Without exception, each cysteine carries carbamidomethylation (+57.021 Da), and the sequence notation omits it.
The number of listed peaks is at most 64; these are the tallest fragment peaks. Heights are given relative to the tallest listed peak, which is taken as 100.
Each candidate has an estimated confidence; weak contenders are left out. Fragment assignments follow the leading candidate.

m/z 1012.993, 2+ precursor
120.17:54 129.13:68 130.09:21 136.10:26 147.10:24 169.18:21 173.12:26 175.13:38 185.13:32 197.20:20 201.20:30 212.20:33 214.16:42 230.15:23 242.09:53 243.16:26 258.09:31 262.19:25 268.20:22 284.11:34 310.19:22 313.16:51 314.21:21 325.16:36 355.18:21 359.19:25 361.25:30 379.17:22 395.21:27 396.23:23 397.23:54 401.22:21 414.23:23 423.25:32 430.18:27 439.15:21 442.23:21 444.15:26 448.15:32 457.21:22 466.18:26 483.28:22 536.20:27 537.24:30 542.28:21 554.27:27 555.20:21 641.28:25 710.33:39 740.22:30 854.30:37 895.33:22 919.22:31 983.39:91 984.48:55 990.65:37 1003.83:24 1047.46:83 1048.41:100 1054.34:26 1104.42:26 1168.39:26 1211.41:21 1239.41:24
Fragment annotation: y1 +R = 175.13; y3 +M[+15.9949]T = 423.25; y4 +L = 536.20; y7 +NGF = 854.30; b2 +GA = 129.13; b3 +E = 258.09; b5 +AT = 430.18; a3 = 230.15; parent-18^2+ = 1003.83; immonium F = 120.17
First choice: GAEATQDLANSLNGFLM[+15.9949]TR - almost certain, 99%
Molecular formula: C84H137N25O31S | Explained intensity: 17% | Bond coverage: 7 of 18 | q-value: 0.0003 | Residues whose order the peaks leave open: G1-A2, A4-T5, Q6-L12, N13-F15, M17-T18

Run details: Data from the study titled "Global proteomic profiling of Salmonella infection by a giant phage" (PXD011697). Organism(s): Salmonella phage SPN3US. Conditions of this sample: material: cells; medium: M9CA medium with glucose. The peptides result from digestion with trypsin. Recorded on Orbitrap Fusion Lumos. Fragment m/z values are accurate only to about 0.5.